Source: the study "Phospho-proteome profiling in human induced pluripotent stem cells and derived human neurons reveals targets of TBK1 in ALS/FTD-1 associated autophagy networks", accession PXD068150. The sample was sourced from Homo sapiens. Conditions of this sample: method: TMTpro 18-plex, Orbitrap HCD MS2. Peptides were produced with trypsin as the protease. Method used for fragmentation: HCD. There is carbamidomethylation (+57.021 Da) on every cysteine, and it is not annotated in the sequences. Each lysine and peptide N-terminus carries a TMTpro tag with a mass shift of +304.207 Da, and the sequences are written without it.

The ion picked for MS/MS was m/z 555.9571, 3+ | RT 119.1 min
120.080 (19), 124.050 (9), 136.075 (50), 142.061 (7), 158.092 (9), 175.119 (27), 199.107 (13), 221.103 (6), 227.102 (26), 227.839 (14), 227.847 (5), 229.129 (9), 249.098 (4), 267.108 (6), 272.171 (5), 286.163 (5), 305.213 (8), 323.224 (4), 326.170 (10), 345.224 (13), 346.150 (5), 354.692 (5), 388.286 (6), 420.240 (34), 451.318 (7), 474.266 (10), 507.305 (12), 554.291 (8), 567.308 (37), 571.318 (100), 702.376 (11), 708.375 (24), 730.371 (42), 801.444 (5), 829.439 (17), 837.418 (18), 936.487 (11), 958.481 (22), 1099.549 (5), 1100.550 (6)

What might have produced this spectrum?
N[Deamidated]FYVEHPEVAR
Posterior probability: 0.99

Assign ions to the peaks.
571.318: y5, 136.075: Imm-Y, 730.371: b3, 567.308: b2, 420.240: b1, 175.119: y1, 227.102: PE internal, 708.375: y6, 958.481: b5, 120.080: Imm-F, 837.418: y7, 829.439: b4, 345.224: y3, 199.107: PE-CO internal, 936.487: y8, 702.376: a3, 326.170: PEV internal, 474.266: y4, 158.092: y1-NH3, 229.129: y2-NH3, 305.213: intact tag, 554.291: y5-NH3, 267.108: EH internal, 1100.550: y9 M+1, 1099.549: y9, 801.444: a4, 286.163: y5 2+, 354.692: y6 2+, 249.098: EH-H2O internal

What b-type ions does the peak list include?
b1, b2, b3, b4 and b5.

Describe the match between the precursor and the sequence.
From the calculated m/z, 555.9567, an error of +0.7 ppm follows.

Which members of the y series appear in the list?
y1, y3, y4, y5, y6, y7, y8 and y9.